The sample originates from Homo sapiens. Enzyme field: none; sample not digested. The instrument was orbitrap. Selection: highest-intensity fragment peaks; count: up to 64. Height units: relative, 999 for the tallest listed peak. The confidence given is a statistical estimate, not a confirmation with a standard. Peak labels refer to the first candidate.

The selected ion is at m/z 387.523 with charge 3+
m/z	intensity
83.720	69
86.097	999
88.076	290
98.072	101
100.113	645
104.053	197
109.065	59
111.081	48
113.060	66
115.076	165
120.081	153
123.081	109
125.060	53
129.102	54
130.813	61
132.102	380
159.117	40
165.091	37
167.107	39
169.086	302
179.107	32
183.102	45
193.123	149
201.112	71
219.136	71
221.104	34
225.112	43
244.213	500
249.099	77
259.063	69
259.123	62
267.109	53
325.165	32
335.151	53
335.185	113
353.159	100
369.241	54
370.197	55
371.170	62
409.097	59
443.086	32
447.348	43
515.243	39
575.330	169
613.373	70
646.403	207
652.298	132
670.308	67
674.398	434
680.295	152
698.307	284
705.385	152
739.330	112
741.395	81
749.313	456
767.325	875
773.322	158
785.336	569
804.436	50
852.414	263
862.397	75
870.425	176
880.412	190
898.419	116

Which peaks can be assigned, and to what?
132.102	y1+ +L
267.109	b2+ +EH
698.307	b5+ +FFH
785.336	b6+ +S
898.419	b7+ +L
515.243	b8++ +M
249.099	b2-H2O+
680.295	b5-H2O+
767.325	b6-H2O+
880.412	b7-H2O+
670.308	a5+
870.425	a7+
86.097	L/I immonium
104.053	M immonium
120.081	F immonium

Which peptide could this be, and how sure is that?
EHFFHSLML (prob. 0.99)

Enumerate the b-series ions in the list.
b2, b5, b6, b7 and b8.

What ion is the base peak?
m/z 86.097 corresponds to L/I immonium, i.e. the immonium ion of leucine or isoleucine.